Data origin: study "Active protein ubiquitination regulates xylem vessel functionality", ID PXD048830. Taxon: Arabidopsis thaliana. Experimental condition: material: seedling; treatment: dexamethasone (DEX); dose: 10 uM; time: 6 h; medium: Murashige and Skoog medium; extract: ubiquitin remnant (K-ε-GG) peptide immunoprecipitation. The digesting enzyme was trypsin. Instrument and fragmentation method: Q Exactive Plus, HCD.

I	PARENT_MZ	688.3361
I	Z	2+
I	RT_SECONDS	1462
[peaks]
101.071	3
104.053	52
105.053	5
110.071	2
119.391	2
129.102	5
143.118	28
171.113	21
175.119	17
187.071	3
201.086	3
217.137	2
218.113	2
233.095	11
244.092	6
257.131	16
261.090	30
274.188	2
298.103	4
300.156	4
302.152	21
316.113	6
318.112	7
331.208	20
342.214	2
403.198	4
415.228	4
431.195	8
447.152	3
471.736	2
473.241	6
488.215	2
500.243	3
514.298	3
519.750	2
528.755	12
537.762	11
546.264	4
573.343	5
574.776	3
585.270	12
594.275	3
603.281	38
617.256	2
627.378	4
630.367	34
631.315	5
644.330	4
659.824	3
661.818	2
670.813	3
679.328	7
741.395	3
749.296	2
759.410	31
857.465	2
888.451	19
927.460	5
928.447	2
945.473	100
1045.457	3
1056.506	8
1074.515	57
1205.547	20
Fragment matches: y1 = 175.119, y2 = 274.188, y3 = 331.208, y4 = 573.343, y5 = 630.367, y6 = 759.410, y7 = 888.451, y8 = 945.473, y8²⁺ = 473.241, y9 = 1074.515, y9²⁺ = 537.762, y10 = 1205.547, y10²⁺ = 603.281, y11²⁺ = 659.824, b2 = 171.113, b3 = 302.152, b4 = 431.195, b5 = 488.215, b6 = 617.256, b9 = 1045.457, y6-H2O = 741.395, y8-H2O = 927.460, y8-NH3 = 928.447, y9-H2O = 1056.506, y9-H2O²⁺ = 528.755, y10-H2O²⁺ = 594.275, a2 = 143.118, a4 = 403.198, p-H2O²⁺ = 679.328, internal EG = 187.071, internal ME-CO = 233.095, internal ME = 261.090, internal EGE-H2O = 298.103, internal EGE = 316.113, internal MEG = 318.112, internal MEGE = 447.152, imm(M) = 104.053
Proposed sequence: GLMEGEEGK(+114.04)GVR, 99%
Modified residues: a diglycine remnant of ubiquitin on K9; Formula: C55H94N18O21S; Calculated mass: 1374.6562 Da; Intensity explained: 85%; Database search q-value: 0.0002; Order not shown by the fragments: none